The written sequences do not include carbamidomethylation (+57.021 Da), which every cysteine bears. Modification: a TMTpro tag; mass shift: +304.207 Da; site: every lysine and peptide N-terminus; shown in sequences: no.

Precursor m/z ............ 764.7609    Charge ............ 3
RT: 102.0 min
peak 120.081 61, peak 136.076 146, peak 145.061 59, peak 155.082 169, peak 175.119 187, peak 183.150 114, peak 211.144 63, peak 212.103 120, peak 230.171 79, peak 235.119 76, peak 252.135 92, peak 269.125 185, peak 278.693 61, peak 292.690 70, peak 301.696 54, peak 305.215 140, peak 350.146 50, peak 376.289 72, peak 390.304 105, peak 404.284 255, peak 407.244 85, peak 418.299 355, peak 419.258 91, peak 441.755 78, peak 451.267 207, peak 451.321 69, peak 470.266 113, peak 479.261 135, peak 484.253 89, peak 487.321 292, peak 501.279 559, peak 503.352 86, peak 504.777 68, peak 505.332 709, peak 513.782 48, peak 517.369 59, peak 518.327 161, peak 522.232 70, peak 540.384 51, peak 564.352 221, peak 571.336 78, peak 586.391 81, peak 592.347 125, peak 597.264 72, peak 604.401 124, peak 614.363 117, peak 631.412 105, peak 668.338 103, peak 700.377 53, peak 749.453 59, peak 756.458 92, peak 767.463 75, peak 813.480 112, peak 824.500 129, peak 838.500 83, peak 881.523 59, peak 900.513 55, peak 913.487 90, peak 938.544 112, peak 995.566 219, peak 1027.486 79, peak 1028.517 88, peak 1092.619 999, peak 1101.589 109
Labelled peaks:
175.12 → y1
501.28 → y5
614.36 → y6
824.50 → y8
881.52 → y9
938.54 → y10
995.57 → y11
1092.62 → y12
418.30 → b1
505.33 → b2
756.46 → b5
813.48 → b6
900.51 → b7
1101.59 → b10
484.25 → y5-NH3
487.32 → b2-H2O
390.30 → a1
145.06 → internal-GS
155.08 → internal-PG
183.15 → internal-PL-CO
211.14 → internal-PL
212.10 → internal-PGG
252.14 → internal-PPG
269.13 → internal-PGGG
479.26 → internal-PGGGPL
305.22 → cleaved tag
Candidate: LSPPGGSGSGVPGGGPLLPTAGR, 99%
PTMs: only the fixed ones; Mass error: +2.2 ppm; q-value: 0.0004; Protein: Neuroligin-2 (Nlgn2, Q62888); Organism: Rattus norvegicus; Observed mass: 2291.261 Da

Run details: The biological source of the sample is Rattus norvegicus. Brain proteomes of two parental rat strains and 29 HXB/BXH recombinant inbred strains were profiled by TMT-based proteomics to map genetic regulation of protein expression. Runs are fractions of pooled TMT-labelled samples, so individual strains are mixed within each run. Sample conditions: material: whole brain. Enzyme: trypsin. Measured on Orbitrap Fusion (HCD).